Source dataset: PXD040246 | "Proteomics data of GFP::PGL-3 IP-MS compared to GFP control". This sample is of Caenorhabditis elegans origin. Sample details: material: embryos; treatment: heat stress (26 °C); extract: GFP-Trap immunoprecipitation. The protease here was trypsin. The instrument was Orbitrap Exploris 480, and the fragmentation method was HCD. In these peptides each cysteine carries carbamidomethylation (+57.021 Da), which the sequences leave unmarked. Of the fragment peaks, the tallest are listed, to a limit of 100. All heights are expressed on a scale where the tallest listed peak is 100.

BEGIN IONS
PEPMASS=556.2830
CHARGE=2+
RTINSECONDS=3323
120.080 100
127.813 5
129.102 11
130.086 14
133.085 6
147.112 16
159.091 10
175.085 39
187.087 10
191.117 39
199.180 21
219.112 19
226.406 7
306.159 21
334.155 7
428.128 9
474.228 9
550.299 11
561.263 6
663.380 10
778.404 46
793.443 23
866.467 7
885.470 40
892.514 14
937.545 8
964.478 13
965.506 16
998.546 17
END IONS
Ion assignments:
120.08 immonium F
129.10 y1-H2O
130.09 y1-NH3
147.11 y1
159.09 immonium W
306.16 a2
334.16 b2
474.23 y8-NH3 2+
550.30 y5
663.38 y6
778.40 y7
964.48 y8
Suggested sequence: FWDLFNAAK (very high, 99%)
Theoretical neutral mass: 1110.5498 Da; Bonds covered: 5 of 8; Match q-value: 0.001; Organism: Caenorhabditis elegans; Precursor neutral mass: 1110.551 Da; Order taken from the database: F5-A8